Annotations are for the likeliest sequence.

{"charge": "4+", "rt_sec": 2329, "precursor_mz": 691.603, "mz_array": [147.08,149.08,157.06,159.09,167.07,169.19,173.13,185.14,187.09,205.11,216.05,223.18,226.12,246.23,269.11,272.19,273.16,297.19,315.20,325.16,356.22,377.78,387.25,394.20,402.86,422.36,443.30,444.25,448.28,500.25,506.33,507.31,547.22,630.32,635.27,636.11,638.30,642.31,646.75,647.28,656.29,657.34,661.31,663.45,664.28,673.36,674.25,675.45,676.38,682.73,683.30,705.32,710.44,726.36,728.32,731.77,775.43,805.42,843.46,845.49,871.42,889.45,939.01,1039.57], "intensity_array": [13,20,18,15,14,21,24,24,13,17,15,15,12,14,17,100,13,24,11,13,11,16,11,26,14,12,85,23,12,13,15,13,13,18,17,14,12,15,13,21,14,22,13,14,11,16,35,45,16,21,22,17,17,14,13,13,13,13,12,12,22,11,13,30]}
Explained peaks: 147.08 (y1 +K) | 443.30 (y4 +PAK) | 272.19 (y5^2 +V) | 710.44 (y7 +PA) | 731.77 (y13^2) | 775.43 (y14^2 +S) | 226.12 (b2 +KP) | 394.20 (b4 +PA) | 246.23 (b5^2 +P) | 675.45 (b7 +PS) | 871.42 (b9 +PV) | 500.25 (b10^2 +Q) | 1039.57 (y20-98^2) | 657.34 (b7-18) | 843.46 (a9) | 159.09 (immonium W) | 444.25 (y4 M+1) | 676.38 (b7 M+1)
Candidate sequences:
1) KPPAPPSPVQSQSPSTNWS[Phospho]PAVPAKK, probability 0.70
2) KPPAPPSPVQSQSPS[Phospho]TNWSPAVPAKK, probability 0.10
3) KPPAPPSPVQSQSPST[Phospho]NWSPAVPAKK, probability 0.05
The peaks do not settle the modification site.
Taxon: Mus musculus

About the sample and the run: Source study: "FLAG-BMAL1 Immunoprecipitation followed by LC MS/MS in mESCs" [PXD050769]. The sample analysed here came from Mus musculus. The sample: strain: embryonic stem cells; material: nuclear extract; genotype: FLAG-BMAL1 expressing; treatment: anti-FLAG immunoprecipitation; extract: anti-FLAG pull-down, on-bead tryptic digest. Enzyme: trypsin. Instrument: LTQ Orbitrap; fragmentation: HCD. Expect fragment mass errors of up to 0.5 m/z.